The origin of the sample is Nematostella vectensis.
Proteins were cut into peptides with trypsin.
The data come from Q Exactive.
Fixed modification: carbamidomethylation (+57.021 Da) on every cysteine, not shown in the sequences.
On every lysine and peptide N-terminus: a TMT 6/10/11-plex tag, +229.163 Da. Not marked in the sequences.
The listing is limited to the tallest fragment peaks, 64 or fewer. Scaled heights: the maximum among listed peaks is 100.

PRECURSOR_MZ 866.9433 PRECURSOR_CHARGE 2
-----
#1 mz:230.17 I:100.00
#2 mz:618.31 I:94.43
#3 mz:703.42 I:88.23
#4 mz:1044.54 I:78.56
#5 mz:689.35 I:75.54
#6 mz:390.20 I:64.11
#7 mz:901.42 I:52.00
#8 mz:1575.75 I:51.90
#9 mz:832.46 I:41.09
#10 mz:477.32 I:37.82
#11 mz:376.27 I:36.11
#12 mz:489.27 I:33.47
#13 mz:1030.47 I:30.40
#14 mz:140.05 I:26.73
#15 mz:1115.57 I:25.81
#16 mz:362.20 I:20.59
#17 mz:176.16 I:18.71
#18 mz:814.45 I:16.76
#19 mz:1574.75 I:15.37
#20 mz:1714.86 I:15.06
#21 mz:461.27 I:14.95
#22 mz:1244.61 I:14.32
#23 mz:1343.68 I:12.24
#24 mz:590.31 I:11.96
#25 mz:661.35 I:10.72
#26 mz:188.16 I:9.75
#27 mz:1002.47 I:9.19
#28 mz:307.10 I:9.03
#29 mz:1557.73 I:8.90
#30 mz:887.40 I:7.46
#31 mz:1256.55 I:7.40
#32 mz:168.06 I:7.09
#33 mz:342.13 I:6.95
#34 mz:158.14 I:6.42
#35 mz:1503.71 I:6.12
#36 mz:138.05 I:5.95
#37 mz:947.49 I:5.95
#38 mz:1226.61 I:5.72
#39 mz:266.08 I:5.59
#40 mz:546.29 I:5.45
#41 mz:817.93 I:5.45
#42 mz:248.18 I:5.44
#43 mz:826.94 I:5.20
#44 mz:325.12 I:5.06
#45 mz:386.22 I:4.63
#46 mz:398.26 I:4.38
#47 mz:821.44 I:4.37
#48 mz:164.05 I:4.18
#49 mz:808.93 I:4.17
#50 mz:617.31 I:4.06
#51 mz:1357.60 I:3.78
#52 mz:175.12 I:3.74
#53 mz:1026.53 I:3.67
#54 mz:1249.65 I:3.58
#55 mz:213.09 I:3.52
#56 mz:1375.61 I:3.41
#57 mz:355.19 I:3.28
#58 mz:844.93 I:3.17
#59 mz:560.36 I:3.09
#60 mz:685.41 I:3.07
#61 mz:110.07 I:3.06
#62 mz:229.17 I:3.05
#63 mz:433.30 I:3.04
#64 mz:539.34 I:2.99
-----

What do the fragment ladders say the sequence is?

Precursor: m/z 866.9433; charge: 2+; neutral mass: 1731.872 Da.

The y-ion series, read from the C-terminus, with a start of 19.018 (water plus a proton):
y1 376.27: +357.25 = K(+229.16)
y2 477.32: +101.05 = T
y4 703.42: +226.10 = perhaps E + P (order unknown)
y5 832.46: +129.04 = E
y6 947.49: +115.03 = D
y7 1044.54: +97.05 = P
y8 1115.57: +71.03 = A
y9 1244.61: +129.04 = E
y10 1343.68: +99.07 = V
Spacing between the final y ion and MH+: 389.20 = C(+57.02) with the terminal +229.16

Series: b; read from: N-terminus; start: a proton (1.007):
b1 390.20: +389.19 = C(+57.02) with the terminal +229.16
b2 489.27: +99.07 = V
b3 618.31: +129.04 = E
b4 689.35: +71.04 = A
b6 901.42: +212.07 = perhaps D + P (order unknown)
b7 1030.47: +129.05 = E
b9 1256.55: +226.08 = perhaps E + P (order unknown)
b10 1357.60: +101.05 = T
Taking water and the last b ion from MH+ leaves 357.27 = K(+229.16)

So far the sequence reads CVEAPDE<gap 226.08>TK, with masses in place of the unread parts.

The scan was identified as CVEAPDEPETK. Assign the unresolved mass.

The gap of 226.08 is PE, calculated 226.095.
Total: 1731.875 Da calculated, 1731.872 Da from the precursor.

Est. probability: 0.99
Interpreted peaks: 376.27: y1 | 477.32: y2 | 703.42: y4 | 832.46: y5 | 947.49: y6 | 1044.54: y7 | 1115.57: y8 | 1244.61: y9 | 1343.68: y10 | 390.20: b1 | 489.27: b2 | 618.31: b3 | 689.35: b4 | 901.42: b6 | 1030.47: b7 | 1256.55: b9 | 1357.60: b10 | 685.41: y4-H2O | 814.45: y5-H2O | 1026.53: y7-H2O | 1226.61: y9-H2O | 362.20: a1 | 461.27: a2 | 590.31: a3 | 661.35: a4 | 1002.47: a7 | 213.09: internal PD | 342.13: internal PDE | 230.17: cleaved tag